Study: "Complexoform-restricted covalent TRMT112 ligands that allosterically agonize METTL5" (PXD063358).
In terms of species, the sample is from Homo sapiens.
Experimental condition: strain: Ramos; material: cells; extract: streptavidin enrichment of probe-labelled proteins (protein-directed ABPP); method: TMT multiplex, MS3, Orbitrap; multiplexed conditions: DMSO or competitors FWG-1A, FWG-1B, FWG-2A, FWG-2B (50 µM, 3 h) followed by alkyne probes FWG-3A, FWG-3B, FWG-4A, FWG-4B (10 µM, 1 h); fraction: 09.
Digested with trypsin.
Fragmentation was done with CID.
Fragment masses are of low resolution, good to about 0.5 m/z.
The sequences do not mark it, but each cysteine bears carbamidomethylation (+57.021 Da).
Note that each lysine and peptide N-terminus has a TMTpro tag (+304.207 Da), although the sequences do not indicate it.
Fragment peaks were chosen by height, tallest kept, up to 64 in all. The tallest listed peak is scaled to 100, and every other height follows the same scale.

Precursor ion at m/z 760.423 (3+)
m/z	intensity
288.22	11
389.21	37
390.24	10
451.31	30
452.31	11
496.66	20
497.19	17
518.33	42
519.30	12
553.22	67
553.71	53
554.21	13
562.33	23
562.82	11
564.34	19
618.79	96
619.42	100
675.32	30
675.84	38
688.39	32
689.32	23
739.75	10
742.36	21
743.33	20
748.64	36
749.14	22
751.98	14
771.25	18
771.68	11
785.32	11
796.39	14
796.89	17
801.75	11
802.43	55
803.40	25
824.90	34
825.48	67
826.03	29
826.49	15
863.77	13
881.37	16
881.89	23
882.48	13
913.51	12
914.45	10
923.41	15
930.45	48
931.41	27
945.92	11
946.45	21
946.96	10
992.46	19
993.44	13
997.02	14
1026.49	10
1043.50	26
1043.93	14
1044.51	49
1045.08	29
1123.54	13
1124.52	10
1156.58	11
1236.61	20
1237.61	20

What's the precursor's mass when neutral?
Result 2278.247 Da; calc: (m/z − 1.00728) × 3.

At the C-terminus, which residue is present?
Arginine (R)

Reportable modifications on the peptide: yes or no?
The answer is no.

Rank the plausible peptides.
FDDAGLSLILQNGLETLR [very high]

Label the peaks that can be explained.
288.22 [y2+], 389.21 [y3+], 518.33 [y4+], 688.39 [y6+], 802.43 [y7+], 930.45 [y8+], 1043.50 [y9+], 1156.58 [y10+], 923.41 [b6+], 1123.54 [b8+], 1236.61 [b9+], 618.79 [b9++], 675.84 [b10++], 796.89 [b12++], 824.90 [b13++], 881.37 [b14++], 946.45 [b15++], 997.02 [b16++], 1026.49 [y9-NH3+], 992.46 [b7-H2O+], 390.24 [y3+ 13C], 519.30 [y4+ 13C], 803.40 [y7+ 13C], 931.41 [y8+ 13C], 993.44 [b7-H2O+ 13C], 1124.52 [b8+ 13C], 1237.61 [b9+ 13C]

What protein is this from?
Kelch-like protein 6 (KLHL6, Q8WZ60), residues 49 to 66.

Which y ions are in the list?
y2, y3, y4, y6, y7, y8, y9 and y10.

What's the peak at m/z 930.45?
That peak, m/z 930.45, is y8+: the last 8 residues (QNGLETLR), charge 1+.

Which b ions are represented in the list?
b6, b8, b9, b10, b12, b13, b14, b15 and b16.